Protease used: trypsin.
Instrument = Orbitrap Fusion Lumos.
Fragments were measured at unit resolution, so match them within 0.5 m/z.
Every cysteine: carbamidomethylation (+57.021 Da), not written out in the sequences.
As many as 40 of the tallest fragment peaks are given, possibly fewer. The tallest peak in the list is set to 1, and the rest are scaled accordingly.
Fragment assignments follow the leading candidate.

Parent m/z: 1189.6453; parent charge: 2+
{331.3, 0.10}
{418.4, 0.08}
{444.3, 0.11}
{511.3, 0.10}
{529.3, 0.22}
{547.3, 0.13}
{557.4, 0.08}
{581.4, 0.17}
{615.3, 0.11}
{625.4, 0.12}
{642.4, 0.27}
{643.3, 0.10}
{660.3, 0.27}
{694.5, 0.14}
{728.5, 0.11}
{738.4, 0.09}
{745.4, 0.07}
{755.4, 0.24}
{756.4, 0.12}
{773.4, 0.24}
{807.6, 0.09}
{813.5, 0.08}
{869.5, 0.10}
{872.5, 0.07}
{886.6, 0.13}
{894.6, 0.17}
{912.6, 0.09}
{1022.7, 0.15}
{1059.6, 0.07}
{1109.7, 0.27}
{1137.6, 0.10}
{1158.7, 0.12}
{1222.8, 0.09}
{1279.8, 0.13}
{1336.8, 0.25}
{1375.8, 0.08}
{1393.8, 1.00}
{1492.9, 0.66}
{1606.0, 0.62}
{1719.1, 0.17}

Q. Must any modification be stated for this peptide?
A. No.

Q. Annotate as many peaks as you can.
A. y4 at 418.4; y5 +Y at 581.4; y6 +L at 694.5; y7 +L at 807.6; y8 +S at 894.6; y10 +GA at 1022.7; y11 +S at 1109.7; y12 +I at 1222.8; y13 +G at 1279.8; y14 +G at 1336.8; y15 +G at 1393.8; y16 +V at 1492.9; y17 +I at 1606.0; y18 +I at 1719.1; b3 +SEN at 331.3; b5 +TD at 547.3; b6 +L at 660.3; b7 +I at 773.4; b8 +I at 886.6; y15-H2O at 1375.8; b5-H2O at 529.3; b6-H2O at 642.4; b7-H2O at 755.4; b8-NH3 at 869.5; a7 at 745.4

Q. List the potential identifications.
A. {"SENTDLIIVGGGISGASLLYTVAK": "confident"}